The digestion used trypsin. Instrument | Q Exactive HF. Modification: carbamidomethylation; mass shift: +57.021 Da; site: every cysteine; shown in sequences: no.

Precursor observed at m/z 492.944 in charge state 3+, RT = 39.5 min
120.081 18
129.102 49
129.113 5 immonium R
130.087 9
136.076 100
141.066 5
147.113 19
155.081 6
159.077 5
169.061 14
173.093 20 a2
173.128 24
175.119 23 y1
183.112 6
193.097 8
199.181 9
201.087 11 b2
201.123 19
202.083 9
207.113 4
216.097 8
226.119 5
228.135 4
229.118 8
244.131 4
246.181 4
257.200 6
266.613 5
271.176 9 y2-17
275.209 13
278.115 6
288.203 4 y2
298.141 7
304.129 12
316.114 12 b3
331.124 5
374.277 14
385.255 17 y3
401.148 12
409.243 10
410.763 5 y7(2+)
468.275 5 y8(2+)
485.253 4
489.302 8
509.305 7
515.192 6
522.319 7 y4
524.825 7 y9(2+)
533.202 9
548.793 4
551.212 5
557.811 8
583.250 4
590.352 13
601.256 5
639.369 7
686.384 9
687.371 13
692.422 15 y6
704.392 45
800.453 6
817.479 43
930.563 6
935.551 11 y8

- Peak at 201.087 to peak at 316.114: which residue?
  The distance between the peaks is 115.027, which fits the residue mass of aspartate (D), 115.027.

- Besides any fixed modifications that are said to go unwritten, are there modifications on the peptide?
  No.

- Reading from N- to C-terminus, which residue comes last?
  The residue is arginine (R).

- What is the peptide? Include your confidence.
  {"AEDLLDKGIHPIR": "high"}